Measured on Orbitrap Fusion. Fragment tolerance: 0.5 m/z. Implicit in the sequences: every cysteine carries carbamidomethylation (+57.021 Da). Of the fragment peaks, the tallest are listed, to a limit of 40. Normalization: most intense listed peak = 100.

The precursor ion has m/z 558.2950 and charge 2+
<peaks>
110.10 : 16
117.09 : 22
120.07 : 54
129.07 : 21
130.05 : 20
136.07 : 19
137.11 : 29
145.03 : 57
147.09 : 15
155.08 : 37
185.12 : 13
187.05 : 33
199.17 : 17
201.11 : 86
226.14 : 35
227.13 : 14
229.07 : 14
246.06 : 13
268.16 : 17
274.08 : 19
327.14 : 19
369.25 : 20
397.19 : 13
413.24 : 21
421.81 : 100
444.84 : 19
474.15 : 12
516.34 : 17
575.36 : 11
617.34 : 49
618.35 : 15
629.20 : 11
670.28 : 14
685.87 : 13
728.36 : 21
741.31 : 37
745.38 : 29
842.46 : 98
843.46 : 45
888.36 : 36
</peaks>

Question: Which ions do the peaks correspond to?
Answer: a2 117.09; immonium F 120.07; y1-H2O 137.11; b2 145.03; y1 155.08; a3 246.06; y2 268.16; b3 274.08; y3 369.25; y7 2+ 421.81; y4 516.34; y5 617.34; y5 isotope 618.35; y6-NH3 728.36; y6 745.38; y7 842.46; y7 isotope 843.46

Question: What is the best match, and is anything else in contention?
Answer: SGEPQTFTLK[+8.0142]
Confidence: secure, 99%

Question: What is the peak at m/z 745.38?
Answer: m/z 745.38 is due to y6, that is, the last 6 residues (QTFTLK), charge 1+.

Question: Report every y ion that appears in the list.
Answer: y1, y2, y3, y4, y5, y6 and y7.

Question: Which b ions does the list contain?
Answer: b2 and b3.